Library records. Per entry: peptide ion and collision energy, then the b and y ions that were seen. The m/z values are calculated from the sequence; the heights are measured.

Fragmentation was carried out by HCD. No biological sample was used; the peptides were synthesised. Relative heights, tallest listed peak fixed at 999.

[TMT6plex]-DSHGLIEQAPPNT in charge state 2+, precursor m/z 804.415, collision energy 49
120.066 ... 24 <y1>
234.108 ... 262 <y2>
331.161 ... 606 <y3>
345.197 ... 666 <b1>
426.742 ... 24 <b6(2+)>
428.214 ... 393 <y4>
432.229 ... 595 <b2>
491.264 ... 12 <b7(2+)>
569.288 ... 416 <b3>
626.310 ... 999 <b4>
627.310 ... 155 <y6>
739.394 ... 345 <b5>
852.478 ... 71 <b6>
981.520 ... 48 <b7>

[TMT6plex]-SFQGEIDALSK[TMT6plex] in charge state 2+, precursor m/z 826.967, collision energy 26
317.202 ... 220 <b1>
376.276 ... 240 <y1>
463.308 ... 340 <y2>
464.271 ... 210 <b2>
576.392 ... 150 <y3>
592.329 ... 300 <b3>
647.429 ... 999 <y4>
649.351 ... 70 <b4>
668.869 ... 30 <y10(2+)>
762.456 ... 270 <y5>
778.393 ... 320 <b5>
875.540 ... 270 <y6>
891.477 ... 200 <b6>
1004.583 ... 70 <y7>
1006.504 ... 929 <b7>
1061.604 ... 290 <y8>
1077.541 ... 160 <b8>
1189.663 ... 140 <y9>
1190.625 ... 290 <b9>
1277.657 ... 130 <b10>
1336.731 ... 150 <y10>

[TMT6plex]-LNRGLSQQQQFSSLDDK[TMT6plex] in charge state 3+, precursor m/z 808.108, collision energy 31
307.203 ... 20 <b3(2+)>
343.254 ... 40 <b1>
376.276 ... 340 <y1>
392.256 ... 20 <b5(2+)>
435.772 ... 10 <b6(2+)>
491.303 ... 240 <y2>
499.801 ... 30 <b7(2+)>
563.830 ... 90 <b8(2+)>
606.330 ... 200 <y3>
613.398 ... 20 <b3>
627.859 ... 200 <b9(2+)>
691.889 ... 400 <b10(2+)>
719.414 ... 110 <y4>
765.423 ... 280 <b11(2+)>
783.504 ... 30 <b5>
806.446 ... 200 <y5>
808.939 ... 999 <b12(2+)>
852.455 ... 130 <b13(2+)>
870.536 ... 20 <b6>
893.478 ... 330 <y6>
908.997 ... 60 <b14(2+)>
966.510 ... 220 <b15(2+)>
1024.024 ... 240 <b16(2+)>
1040.546 ... 250 <y7>
1126.653 ... 70 <b8>
1168.605 ... 70 <y8>
1254.712 ... 50 <b9>
1296.663 ... 30 <y9>
1382.770 ... 20 <b10>

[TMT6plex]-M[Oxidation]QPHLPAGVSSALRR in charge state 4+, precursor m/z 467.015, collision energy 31
175.119 ... 110 <y1>
338.533 ... 70 <y10(3+)>
345.206 ... 20 <y6(2+)>
370.192 ... 340 <b4(2+)>
376.228 ... 10 <y11(3+)>
377.206 ... 20 <b1>
394.741 ... 40 <y7(2+)>
423.251 ... 50 <y8(2+)>
426.734 ... 60 <b5(2+)>
454.265 ... 30 <y13(3+)>
458.770 ... 80 <y9(2+)>
507.296 ... 999 <y10(2+)>
510.779 ... 10 <b7(2+)>
539.289 ... 30 <b8(2+)>
563.838 ... 150 <y11(2+)>
632.368 ... 30 <y12(2+)>
680.894 ... 10 <y13(2+)>
689.405 ... 30 <y6>
739.376 ... 50 <b4>
788.474 ... 10 <y7>
852.460 ... 10 <b5>
916.532 ... 10 <y9>

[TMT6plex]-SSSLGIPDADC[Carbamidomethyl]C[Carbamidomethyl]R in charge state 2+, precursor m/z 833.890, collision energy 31
175.119 ... 120 <y1>
317.202 ... 110 <b1>
404.234 ... 40 <b2>
491.266 ... 100 <b3>
495.180 ... 679 <y3>
604.350 ... 180 <b4>
661.372 ... 390 <b5>
681.244 ... 999 <y5>
774.456 ... 819 <b6>
893.324 ... 729 <y7>
986.536 ... 559 <b8>
1006.408 ... 50 <y8>
1063.430 ... 220 <y9>
1172.600 ... 340 <b10>
1176.514 ... 40 <y10>
1263.546 ... 110 <y11>
1350.578 ... 90 <y12>

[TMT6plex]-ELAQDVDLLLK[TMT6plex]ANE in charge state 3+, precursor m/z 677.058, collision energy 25
148.060 ... 67 <y1>
262.103 ... 266 <y2>
333.140 ... 300 <y3>
402.245 ... 100 <y5(2+)>
458.787 ... 233 <y6(2+)>
543.334 ... 233 <b3>
690.398 ... 833 <y4>
786.419 ... 633 <b5>
803.482 ... 899 <y5>
849.016 ... 999 <b11(2+)>
884.535 ... 566 <b12(2+)>
916.567 ... 300 <y6>
1000.515 ... 966 <b7>
1113.599 ... 366 <b8>
1226.683 ... 133 <b9>

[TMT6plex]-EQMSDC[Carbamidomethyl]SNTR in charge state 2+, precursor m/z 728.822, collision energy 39
175.119 ... 288 <y1>
276.167 ... 115 <y2>
359.213 ... 403 <b1>
477.242 ... 77 <y4>
487.271 ... 403 <b2>
618.312 ... 250 <b3>
637.272 ... 999 <y5>
705.344 ... 192 <b4>
752.299 ... 77 <y6>
820.371 ... 672 <b5>
839.331 ... 192 <y7>
970.372 ... 154 <y8>
980.401 ... 135 <b6>
1067.433 ... 58 <b7>
1098.430 ... 154 <y9>
1181.476 ... 96 <b8>
1282.524 ... 115 <b9>

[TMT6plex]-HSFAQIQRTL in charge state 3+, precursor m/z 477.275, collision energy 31
132.102 ... 30 <y1>
184.118 ... 40 <b1(2+)>
227.634 ... 190 <b2(2+)>
233.150 ... 30 <y2>
259.158 ... 20 <y4(2+)>
301.168 ... 589 <b3(2+)>
315.700 ... 80 <y5(2+)>
336.687 ... 470 <b4(2+)>
367.229 ... 340 <b1>
379.730 ... 20 <y6(2+)>
389.251 ... 200 <y3>
400.716 ... 470 <b5(2+)>
415.248 ... 10 <y7(2+)>
454.261 ... 669 <b2>
457.258 ... 40 <b6(2+)>
517.309 ... 999 <y4>
599.338 ... 50 <b8(2+)>
601.330 ... 420 <b3>
630.393 ... 989 <y5>
649.862 ... 20 <b9(2+)>
672.367 ... 559 <b4>
758.452 ... 539 <y6>
800.425 ... 270 <b5>
829.489 ... 320 <y7>
913.509 ... 20 <b6>
976.557 ... 10 <y8>

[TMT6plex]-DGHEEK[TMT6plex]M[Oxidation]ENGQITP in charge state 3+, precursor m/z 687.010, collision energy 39
116.071 ... 999 <y1>
217.118 ... 490 <y2>
270.142 ... 270 <b3(2+)>
334.664 ... 250 <b4(2+)>
345.197 ... 290 <b1>
399.185 ... 220 <b5(2+)>
402.219 ... 170 <b2>
539.278 ... 300 <b3>
577.814 ... 420 <b6(2+)>
651.332 ... 70 <b7(2+)>
668.320 ... 130 <b4>
715.853 ... 70 <b8(2+)>
760.877 ... 30 <y11(2+)>
772.874 ... 70 <b9(2+)>
797.363 ... 90 <b5>
801.385 ... 160 <b10(2+)>
865.414 ... 210 <b11(2+)>

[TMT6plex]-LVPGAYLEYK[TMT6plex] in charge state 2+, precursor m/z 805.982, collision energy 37
343.254 ... 999 <b1>
376.276 ... 190 <y1>
442.323 ... 579 <b2>
539.339 ... 260 <y2>
585.324 ... 30 <y8(2+)>
596.397 ... 30 <b4>
667.434 ... 60 <b5>
668.382 ... 160 <y3>
781.466 ... 100 <y4>
830.497 ... 50 <b6>
943.581 ... 20 <b7>
944.529 ... 70 <y5>
1015.566 ... 30 <y6>
1072.588 ... 80 <y7>
1169.640 ... 370 <y8>
1268.709 ... 50 <y9>

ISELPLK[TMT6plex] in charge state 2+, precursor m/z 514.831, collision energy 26
201.123 ... 30 <b2>
330.166 ... 350 <b3>
350.252 ... 60 <y4(2+)>
376.276 ... 90 <y1>
443.250 ... 120 <b4>
489.360 ... 40 <y2>
586.413 ... 999 <y3>
699.497 ... 70 <y4>
915.571 ... 20 <y6>

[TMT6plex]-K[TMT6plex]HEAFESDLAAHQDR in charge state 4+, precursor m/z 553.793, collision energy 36
175.119 ... 120 <y1>
278.135 ... 180 <y4(2+)>
285.181 ... 10 <b3(3+)>
290.146 ... 30 <y2>
294.218 ... 10 <b1(2+)>
308.860 ... 30 <b4(3+)>
313.654 ... 80 <y5(2+)>
349.172 ... 90 <y6(2+)>
357.883 ... 20 <b5(3+)>
362.747 ... 30 <b2(2+)>
400.897 ... 30 <b6(3+)>
405.714 ... 80 <y7(2+)>
418.204 ... 150 <y3>
427.268 ... 80 <b3(2+)>
429.908 ... 10 <b7(3+)>
462.787 ... 140 <b4(2+)>
468.250 ... 100 <b8(3+)>
506.744 ... 10 <y9(2+)>
536.321 ... 110 <b5(2+)>
555.263 ... 220 <y4>
587.428 ... 20 <b1>
600.843 ... 100 <b6(2+)>
626.300 ... 250 <y5>
644.359 ... 50 <b7(2+)>
680.018 ... 10 <b14(3+)>
697.338 ... 180 <y6>
701.872 ... 999 <b8(2+)>
758.414 ... 150 <b9(2+)>
793.933 ... 110 <b10(2+)>
810.422 ... 30 <y7>
829.451 ... 40 <b11(2+)>
1012.481 ... 20 <y9>